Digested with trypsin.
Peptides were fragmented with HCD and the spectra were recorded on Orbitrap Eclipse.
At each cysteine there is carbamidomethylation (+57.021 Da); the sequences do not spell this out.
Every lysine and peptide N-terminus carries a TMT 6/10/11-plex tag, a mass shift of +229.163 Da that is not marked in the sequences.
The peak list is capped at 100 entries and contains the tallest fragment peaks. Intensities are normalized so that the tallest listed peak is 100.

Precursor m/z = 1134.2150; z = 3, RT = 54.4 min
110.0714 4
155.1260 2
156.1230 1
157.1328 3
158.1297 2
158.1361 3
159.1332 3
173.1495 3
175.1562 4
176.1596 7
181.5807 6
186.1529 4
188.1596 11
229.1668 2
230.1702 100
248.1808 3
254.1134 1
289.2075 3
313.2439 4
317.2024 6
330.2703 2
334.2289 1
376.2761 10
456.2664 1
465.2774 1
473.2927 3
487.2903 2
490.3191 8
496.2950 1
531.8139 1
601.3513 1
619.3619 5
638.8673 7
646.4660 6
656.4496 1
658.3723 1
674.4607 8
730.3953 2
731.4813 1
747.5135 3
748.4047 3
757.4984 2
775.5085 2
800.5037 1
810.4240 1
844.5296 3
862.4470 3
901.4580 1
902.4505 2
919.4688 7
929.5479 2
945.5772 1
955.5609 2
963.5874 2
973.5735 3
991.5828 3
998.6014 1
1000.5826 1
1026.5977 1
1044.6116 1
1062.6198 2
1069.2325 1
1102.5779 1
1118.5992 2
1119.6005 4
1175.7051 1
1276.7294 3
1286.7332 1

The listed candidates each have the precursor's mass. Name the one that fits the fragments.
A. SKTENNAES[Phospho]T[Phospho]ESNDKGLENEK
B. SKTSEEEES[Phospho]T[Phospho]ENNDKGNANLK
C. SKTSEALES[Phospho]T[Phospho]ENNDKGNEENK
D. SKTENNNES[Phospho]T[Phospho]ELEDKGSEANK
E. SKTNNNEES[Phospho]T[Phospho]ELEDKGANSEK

Answer: C

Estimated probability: 98%
Marked peaks:
230.1702 cleaved tag
289.2075 a1
317.2024 b1
376.2761 y1
473.2927 y2-NH3
487.2903 b5-H2O^2
490.3191 y2
496.2950 b5^2
531.8139 b6^2
601.3513 y3-H2O
619.3619 y3
638.8673 y7^2
646.4660 a2
656.4496 b2-H2O
658.3723 int KGNE
674.4607 b2
730.3953 y4-H2O
747.5135 a3
748.4047 y4
757.4984 b3-H2O
775.5085 b3
810.4240 y10^2
844.5296 b4-H2O
862.4470 y5
901.4580 y6-H2O
902.4505 y6-NH3
919.4688 y6
963.5874 a5
973.5735 b5-H2O
991.5828 b5
1044.6116 b6-H2O
1062.6198 b6
1175.7051 b7
1276.7294 y7
1286.7332 b8-H2O